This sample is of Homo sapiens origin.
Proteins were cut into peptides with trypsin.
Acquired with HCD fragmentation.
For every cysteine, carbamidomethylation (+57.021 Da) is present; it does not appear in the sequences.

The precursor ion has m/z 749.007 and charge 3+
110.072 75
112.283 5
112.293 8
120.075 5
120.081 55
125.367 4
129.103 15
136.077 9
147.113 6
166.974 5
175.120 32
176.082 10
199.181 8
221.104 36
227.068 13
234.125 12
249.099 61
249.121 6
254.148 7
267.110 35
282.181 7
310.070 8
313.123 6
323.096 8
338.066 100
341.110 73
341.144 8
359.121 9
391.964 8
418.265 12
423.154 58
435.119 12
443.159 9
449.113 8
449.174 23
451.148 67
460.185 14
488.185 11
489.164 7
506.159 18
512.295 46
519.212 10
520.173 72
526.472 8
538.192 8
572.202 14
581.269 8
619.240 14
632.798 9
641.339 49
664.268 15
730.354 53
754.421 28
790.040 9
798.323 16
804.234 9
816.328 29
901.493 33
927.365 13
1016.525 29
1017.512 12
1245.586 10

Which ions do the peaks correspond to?
y1 = 175.120; y4 = 512.295; y5 = 641.339; y6 = 754.421; y7 = 901.493; y8 = 1016.525; b2 = 267.110; b6 = 816.328; b2-H2O = 249.099; b6-H2O = 798.323; b7-H2O = 927.365; immonium H = 110.072; immonium F = 120.081; immonium Y = 136.077

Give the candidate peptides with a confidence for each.
#1 EHDYRDEHFDFIQ[+0.9840]SHIR - 0.99

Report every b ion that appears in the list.
b2 and b6.

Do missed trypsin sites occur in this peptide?
1, on the C-terminal side of R5.

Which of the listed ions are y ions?
y1, y4, y5, y6, y7 and y8.